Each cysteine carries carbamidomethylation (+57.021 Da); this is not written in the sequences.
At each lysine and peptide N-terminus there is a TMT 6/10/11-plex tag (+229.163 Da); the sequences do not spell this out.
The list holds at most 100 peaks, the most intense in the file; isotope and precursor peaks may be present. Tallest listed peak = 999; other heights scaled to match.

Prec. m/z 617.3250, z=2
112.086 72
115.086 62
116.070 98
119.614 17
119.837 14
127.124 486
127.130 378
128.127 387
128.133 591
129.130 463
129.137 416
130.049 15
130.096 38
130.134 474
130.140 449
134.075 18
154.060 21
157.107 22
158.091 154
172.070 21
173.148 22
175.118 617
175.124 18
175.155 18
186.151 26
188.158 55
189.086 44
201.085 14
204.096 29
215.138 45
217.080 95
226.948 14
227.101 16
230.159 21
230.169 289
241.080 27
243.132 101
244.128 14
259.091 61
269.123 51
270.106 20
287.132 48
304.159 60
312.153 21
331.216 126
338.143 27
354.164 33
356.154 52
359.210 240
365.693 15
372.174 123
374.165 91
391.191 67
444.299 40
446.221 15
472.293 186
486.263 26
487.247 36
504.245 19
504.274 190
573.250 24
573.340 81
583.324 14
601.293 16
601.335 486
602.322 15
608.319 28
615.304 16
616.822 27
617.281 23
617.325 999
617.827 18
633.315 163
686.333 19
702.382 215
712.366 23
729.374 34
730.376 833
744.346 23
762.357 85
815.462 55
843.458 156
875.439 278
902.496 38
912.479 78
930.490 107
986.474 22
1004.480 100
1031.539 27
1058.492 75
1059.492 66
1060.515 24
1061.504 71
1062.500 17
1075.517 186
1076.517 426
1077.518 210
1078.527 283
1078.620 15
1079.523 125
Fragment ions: 112.086 imm R-NH3 | 127.124 reporter ion | 127.130 reporter ion | 128.127 reporter ion | 128.133 reporter ion | 129.130 reporter ion | 129.137 reporter ion | 130.134 reporter ion | 130.140 reporter ion | 157.107 y1-H2O | 158.091 y1-NH3 | 175.118 y1 | 189.086 int(SE-CO) | 215.138 int(LE-CO) | 217.080 int(SE) | 230.169 cleaved tag | 241.080 int(EE-H2O) | 243.132 int(LE) | 244.128 y4-NH3++ | 259.091 int(EE) | 287.132 y2-NH3 | 304.159 y2 | 331.216 a1 | 354.164 int(LEE-H2O) | 359.210 b1 | 372.174 int(LEE) | 374.165 y3-NH3 | 391.191 y3 | 444.299 a2 | 472.293 b2 | 486.263 y4-H2O | 487.247 y4-NH3 | 504.274 y4 | 573.340 a3 | 583.324 b3-H2O | 601.335 b3 | 608.319 prec-H2O++ | 615.304 y5-H2O | 617.325 prec++ | 617.827 prec++ isotope | 633.315 y5 | 702.382 a4 | 712.366 b4-H2O | 730.376 b4 | 744.346 y6-H2O | 762.357 y6 | 815.462 a5 | 843.458 b5 | 875.439 y7 | 902.496 a6 | 912.479 b6-H2O | 930.490 b6
Top hit: ELEELSER
Confidence in the match: low, 50%
Next best: ELEEISER (low, 50%)
Observed mass: 1232.635 Da

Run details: Proteins were subjected to digestion with trypsin. How were the ions fragmented? By HCD.